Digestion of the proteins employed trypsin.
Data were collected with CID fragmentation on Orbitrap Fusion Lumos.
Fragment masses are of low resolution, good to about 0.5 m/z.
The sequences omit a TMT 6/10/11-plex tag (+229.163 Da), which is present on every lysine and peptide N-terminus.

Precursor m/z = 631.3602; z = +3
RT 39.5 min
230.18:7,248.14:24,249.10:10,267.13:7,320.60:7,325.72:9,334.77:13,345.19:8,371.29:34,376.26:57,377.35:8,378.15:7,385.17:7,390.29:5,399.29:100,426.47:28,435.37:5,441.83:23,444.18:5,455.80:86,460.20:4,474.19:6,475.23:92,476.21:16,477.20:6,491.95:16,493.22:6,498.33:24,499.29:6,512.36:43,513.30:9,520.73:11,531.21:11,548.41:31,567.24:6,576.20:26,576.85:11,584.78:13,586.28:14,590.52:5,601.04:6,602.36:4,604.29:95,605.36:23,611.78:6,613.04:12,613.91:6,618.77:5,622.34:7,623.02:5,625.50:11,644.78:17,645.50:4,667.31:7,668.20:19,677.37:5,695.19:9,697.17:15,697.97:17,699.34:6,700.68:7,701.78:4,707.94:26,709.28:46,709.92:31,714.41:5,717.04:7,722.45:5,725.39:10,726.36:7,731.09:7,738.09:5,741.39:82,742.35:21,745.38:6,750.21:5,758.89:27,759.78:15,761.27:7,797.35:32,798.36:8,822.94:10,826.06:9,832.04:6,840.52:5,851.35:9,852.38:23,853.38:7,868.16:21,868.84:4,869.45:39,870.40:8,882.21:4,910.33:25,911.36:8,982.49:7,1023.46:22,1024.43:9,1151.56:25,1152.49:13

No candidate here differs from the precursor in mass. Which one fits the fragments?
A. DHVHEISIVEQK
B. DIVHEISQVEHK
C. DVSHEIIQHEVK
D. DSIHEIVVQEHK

Choice C, DVSHEIIQHEVK. Matching the b and y ions to the spectrum gives 4 for A, 14 for B, 28 for C and 11 for D.

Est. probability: 99%
Ions assigned: 376.26 is y1 | 475.23 is y2 | 604.29 is y3 | 741.39 is y4 | 371.29 is y4++ | 869.45 is y5 | 982.49 is y6 | 491.95 is y6++ | 548.41 is y7++ | 613.04 is y8++ | 725.39 is y10++ | 345.19 is b1 | 444.18 is b2 | 531.21 is b3 | 668.20 is b4 | 334.77 is b4++ | 797.35 is b5 | 399.29 is b5++ | 910.33 is b6 | 455.80 is b6++ | 1023.46 is b7 | 512.36 is b7++ | 1151.56 is b8 | 576.20 is b8++ | 644.78 is b9++ | 709.28 is b10++ | 758.89 is b11++ | 586.28 is y3-H2O | 852.38 is y5-NH3 | 625.50 is precursor-H2O+++ | 377.35 is y1 isotope | 476.21 is y2 isotope | 605.36 is y3 isotope | 742.35 is y4 isotope | 798.36 is b5 isotope | 853.38 is y5-NH3 isotope | 870.40 is y5 isotope | 911.36 is b6 isotope | 1024.43 is b7 isotope | 1152.49 is b8 isotope